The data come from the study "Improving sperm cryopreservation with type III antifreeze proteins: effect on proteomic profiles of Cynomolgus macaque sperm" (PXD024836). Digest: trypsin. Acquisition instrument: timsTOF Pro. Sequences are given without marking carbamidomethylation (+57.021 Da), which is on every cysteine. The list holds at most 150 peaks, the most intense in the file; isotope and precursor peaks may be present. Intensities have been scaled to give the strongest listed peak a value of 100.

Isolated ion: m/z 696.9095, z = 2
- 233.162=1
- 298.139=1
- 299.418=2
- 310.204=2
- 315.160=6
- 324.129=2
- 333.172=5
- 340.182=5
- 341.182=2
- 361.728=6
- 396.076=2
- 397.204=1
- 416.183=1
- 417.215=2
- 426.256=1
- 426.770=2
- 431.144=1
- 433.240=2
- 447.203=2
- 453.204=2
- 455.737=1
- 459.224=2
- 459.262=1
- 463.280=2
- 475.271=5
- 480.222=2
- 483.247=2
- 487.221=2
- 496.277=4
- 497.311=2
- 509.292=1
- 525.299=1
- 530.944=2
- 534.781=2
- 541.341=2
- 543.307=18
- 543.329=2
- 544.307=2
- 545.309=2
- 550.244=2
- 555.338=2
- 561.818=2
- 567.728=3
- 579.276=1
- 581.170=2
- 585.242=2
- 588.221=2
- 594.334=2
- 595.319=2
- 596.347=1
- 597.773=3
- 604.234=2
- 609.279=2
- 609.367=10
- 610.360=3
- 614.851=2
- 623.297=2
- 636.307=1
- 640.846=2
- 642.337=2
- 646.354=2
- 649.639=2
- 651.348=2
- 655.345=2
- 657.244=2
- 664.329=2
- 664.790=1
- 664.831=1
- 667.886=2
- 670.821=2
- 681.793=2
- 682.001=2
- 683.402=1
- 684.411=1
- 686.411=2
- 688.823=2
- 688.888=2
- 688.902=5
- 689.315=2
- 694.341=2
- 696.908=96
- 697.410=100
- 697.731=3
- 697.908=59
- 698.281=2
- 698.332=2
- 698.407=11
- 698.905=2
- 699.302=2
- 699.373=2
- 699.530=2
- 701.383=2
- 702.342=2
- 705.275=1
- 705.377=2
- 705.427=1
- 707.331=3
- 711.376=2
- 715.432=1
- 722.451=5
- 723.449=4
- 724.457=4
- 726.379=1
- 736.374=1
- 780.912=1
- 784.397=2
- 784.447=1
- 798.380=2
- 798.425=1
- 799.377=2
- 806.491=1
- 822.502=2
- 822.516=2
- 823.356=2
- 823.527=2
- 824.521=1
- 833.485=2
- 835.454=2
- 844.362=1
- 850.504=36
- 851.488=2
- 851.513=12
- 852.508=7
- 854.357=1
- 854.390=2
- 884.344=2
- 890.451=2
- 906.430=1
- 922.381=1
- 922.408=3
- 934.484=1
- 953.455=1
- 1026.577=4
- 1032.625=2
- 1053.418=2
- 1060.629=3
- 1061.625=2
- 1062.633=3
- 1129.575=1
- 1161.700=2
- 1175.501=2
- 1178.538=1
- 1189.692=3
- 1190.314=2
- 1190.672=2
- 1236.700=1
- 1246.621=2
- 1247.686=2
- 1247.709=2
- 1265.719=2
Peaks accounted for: y3 +EGK at 333.172; y5 +PL at 543.307; y7 +LQ at 784.447; y9 +EL at 1026.577; y11 +LP at 1236.700; b4 at 496.277; b5 +L at 609.367; b6 +L at 722.451; b6^2 at 361.728; b7 +Q at 850.504; b9 +PL at 1060.629; b10 +E at 1189.692; y3-H2O at 315.160; y5-H2O at 525.299; b6-NH3 at 705.427; b7-NH3 at 833.485; b11-H2O^2 at 614.851; a7 at 822.516; precursor^2 at 696.908; internal-LPE at 340.182; internal-PLEG at 397.204; internal-LPE M+1 at 341.182; y5 M+1 at 544.307; precursor^2 M+1 at 697.410; precursor^2 M+2 at 697.908; precursor^2 M+3 at 698.407; b6 M+1 at 723.449; b7 M+1 at 851.513; b9 M+1 at 1061.625
ID: RLPELLQPLEGK
Chance of being right: 99%
Modified residues: none | Chemical formula: C63H109N17O18 | Monoisotopic mass: 1391.8136 Da | Stretches of unproven order: L2-P3, P8-L9, G11-K12